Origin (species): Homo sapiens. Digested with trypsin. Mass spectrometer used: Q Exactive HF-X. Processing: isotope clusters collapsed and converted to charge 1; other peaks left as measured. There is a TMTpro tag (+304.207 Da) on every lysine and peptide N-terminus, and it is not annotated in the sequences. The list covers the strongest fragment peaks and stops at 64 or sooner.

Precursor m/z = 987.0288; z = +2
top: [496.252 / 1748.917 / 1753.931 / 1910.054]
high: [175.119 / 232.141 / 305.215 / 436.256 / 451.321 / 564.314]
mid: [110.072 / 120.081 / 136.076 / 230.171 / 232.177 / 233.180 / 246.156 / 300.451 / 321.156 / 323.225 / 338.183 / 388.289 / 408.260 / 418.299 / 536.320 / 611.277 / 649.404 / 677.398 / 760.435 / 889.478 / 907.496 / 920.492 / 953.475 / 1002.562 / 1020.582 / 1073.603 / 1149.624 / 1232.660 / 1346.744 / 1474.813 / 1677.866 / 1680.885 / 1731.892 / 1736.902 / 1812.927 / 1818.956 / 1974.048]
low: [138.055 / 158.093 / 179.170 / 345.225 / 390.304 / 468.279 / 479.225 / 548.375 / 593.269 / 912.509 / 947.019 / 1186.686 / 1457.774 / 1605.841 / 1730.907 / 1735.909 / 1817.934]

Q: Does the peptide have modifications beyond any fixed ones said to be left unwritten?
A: Reportable modification: yes; oxidation on M4.

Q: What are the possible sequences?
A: MQLM(+15.99)ELAILNGTYR
Match confidence: 99%

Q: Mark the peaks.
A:
  136.076 Y immonium
  158.093 y1-NH3
  175.119 y1
  305.215 tag ion
  321.156 y2-NH3
  338.183 y2
  408.260 a1
  436.256 b1
  479.225 y4-NH3
  496.252 y4
  536.320 a2
  564.314 b2
  593.269 y5-NH3
  649.404 a3
  677.398 b3
  760.435 b4-CH4SO
  889.478 b5-CH4SO
  907.496 y8
  953.475 b5
  1002.562 b6-CH4SO
  1020.582 y9
  1073.603 b7-CH4SO
  1149.624 y10
  1186.686 b8-CH4SO
  1232.660 y11-CH4SO
  1346.744 b9-NH3

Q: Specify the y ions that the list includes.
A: y1, y2, y4, y8, y9 and y10.